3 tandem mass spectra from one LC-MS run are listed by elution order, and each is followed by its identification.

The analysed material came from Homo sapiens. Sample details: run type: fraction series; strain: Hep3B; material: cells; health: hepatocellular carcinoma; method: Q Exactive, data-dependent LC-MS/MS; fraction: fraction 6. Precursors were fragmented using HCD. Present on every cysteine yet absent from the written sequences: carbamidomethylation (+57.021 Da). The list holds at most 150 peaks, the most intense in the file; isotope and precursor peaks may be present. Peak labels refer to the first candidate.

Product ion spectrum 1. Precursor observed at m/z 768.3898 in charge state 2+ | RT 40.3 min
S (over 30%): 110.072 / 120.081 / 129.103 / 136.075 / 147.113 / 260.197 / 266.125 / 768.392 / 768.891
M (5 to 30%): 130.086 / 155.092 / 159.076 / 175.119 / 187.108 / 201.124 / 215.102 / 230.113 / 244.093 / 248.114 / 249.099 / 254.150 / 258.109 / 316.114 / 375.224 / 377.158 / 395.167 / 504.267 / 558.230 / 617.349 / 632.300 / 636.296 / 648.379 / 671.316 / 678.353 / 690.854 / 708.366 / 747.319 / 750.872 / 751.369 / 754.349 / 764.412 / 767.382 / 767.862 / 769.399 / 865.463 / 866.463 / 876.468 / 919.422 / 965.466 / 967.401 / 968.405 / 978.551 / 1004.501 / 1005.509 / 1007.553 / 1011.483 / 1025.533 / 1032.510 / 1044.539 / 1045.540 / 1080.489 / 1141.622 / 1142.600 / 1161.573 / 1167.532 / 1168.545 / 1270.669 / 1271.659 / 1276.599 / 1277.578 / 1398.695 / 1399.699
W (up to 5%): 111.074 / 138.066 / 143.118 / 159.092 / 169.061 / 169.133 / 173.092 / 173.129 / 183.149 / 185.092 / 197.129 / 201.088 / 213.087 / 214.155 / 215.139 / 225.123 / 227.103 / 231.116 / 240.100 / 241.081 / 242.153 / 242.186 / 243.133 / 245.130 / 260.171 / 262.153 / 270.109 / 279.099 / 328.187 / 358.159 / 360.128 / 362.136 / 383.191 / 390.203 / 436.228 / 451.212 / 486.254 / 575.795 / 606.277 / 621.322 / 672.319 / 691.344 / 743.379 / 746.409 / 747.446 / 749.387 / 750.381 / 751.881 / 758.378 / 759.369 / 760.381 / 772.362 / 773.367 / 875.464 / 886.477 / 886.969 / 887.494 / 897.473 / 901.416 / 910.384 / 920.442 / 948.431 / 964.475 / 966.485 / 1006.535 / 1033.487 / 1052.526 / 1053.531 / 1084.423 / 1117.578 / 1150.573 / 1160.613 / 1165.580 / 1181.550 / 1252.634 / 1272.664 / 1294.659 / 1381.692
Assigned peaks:
y1 147.11
y2 260.20
y3 375.22
y4 504.27
y5 617.35
y6 764.41
y7 865.46
y8 978.55
y9 1141.62
y10 1270.67
y11 1398.70
b2 266.13
b3 395.17
b4 558.23
b5 671.32
b6 772.36
b7 919.42
b8 1032.51
b9 1161.57
b10 1276.60
y1-18 129.10
y1-17 130.09
y2-18 242.19
y4-18 486.25
y6-18 746.41
y10-18 1252.63
y11-17 1381.69
y11-18^2 690.85
y11-17^2 691.34
b2-18 248.11
b2-17 249.10
b3-18 377.16
b6-18 754.35
b7-18 901.42
b7-18^2 451.21
precursor^2 768.39
int(IT-18) 197.13
int(IT) 215.14
int(LE-18) 225.12
int(QE-28) 230.11
int(QE-18) 240.10
int(LE) 243.13
int(QE) 258.11
int(LED) 358.16
int(FLE) 390.20
imm H 110.07
imm F 120.08
imm Y 136.08
imm H 13C 111.07
int(QE-28) 13C 231.12
b5 13C 672.32
precursor^2 13C 768.89
precursor^2 13C2 769.40
b6 13C 773.37
y7 13C 866.46
y11 13C 1399.70
Peptide: HQEYITFLEDLK, probability 0.99
Modified residues: none
Molecular formula: C71H106N16O22
Intensity explained: 59%
Organism: Homo sapiens

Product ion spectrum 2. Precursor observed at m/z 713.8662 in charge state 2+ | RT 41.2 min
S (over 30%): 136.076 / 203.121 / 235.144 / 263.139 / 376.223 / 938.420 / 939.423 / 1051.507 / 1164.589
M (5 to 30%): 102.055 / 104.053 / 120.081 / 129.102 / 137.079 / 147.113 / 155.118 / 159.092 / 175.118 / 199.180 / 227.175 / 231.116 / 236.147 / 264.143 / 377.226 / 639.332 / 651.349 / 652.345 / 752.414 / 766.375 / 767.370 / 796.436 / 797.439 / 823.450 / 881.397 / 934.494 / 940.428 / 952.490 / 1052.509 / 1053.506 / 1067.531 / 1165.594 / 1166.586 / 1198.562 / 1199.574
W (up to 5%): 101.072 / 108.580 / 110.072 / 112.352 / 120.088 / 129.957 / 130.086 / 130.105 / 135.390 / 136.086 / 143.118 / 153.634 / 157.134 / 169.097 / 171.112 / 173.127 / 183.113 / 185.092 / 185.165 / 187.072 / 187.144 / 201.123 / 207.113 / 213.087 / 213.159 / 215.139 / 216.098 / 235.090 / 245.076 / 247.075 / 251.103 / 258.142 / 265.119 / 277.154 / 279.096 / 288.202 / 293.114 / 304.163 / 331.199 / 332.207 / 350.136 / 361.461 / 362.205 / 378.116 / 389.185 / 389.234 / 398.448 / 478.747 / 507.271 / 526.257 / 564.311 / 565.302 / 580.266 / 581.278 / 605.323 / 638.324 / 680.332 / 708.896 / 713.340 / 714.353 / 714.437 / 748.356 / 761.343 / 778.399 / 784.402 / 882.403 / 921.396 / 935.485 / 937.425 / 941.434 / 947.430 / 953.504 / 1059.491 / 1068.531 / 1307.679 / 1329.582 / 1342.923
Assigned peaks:
y1 175.12
y2 304.16
y4 564.31
y5 651.35
y6 766.38
y7 881.40
y8 938.42
y9 1051.51
y9^2 526.26
y10 1164.59
b2 263.14
b3 376.22
y6-18 748.36
y8-17 921.40
a2 235.14
int(LG-28) 143.12
int(LG) 171.11
int(VL-28) 185.17
int(LL-28) 199.18
int(VL) 213.16
int(LL) 227.18
int(DSF) 350.14
imm E 102.06
imm F 120.08
imm Y 136.08
imm Y 13C 137.08
a2 13C 236.15
b2 13C 264.14
b3 13C 377.23
y7 13C 882.40
y8 13C 939.42
y8 13C2 940.43
y8 13C3 941.43
y9 13C 1052.51
y9 13C2 1053.51
y10 13C 1165.59
Peptide: YVLLGDDSFLER, probability 0.99
Modified residues: none
Molecular formula: C65H99N15O21
Intensity explained: 69%
Organism: Homo sapiens

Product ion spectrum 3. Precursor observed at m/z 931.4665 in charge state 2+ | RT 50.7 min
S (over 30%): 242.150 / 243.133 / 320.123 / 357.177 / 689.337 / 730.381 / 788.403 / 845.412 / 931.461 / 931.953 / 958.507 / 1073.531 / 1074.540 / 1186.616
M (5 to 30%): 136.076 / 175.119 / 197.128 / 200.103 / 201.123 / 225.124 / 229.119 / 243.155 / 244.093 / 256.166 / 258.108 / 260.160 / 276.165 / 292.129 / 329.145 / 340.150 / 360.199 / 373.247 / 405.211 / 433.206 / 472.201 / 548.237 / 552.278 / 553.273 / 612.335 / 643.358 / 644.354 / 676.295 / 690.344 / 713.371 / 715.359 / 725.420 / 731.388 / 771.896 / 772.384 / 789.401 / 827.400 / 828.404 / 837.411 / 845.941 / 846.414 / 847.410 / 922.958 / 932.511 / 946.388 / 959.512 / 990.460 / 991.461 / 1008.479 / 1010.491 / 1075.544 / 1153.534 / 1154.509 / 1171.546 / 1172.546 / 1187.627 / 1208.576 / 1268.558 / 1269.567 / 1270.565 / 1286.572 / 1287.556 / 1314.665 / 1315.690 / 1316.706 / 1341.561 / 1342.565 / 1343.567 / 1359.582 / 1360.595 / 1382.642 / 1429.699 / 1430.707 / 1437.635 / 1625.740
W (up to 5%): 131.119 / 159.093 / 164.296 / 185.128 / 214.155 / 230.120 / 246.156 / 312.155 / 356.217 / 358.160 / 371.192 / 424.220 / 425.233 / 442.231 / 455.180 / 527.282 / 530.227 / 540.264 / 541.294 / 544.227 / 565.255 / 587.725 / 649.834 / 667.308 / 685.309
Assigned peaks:
y1 175.12
y2 276.17
y3 405.21
y4 552.28
y5 689.34
y6 788.40
y8 958.51
y9 1073.53
y10 1186.62
y11 1314.67
y12 1429.70
y12^2 715.36
y13^2 771.90
b3 320.12
b4 433.21
b5 548.24
b6 676.30
b5-18 530.23
a3 292.13
precursor-17^2 922.96
precursor^2 931.46
int(IDQ) 357.18
int(DQID) 472.20
y5 13C 690.34
y6 13C 789.40
y8 13C 959.51
y9 13C 1074.54
y9 13C2 1075.54
y10 13C 1187.63
y12 13C 1430.71
Peptide: N[+0.9840]GFIDQIDGIVHFETR, probability 0.90
Modified residues: deamidation on N1
Molecular formula: C83H124N22O27
Intensity explained: 43%
Organism: Homo sapiens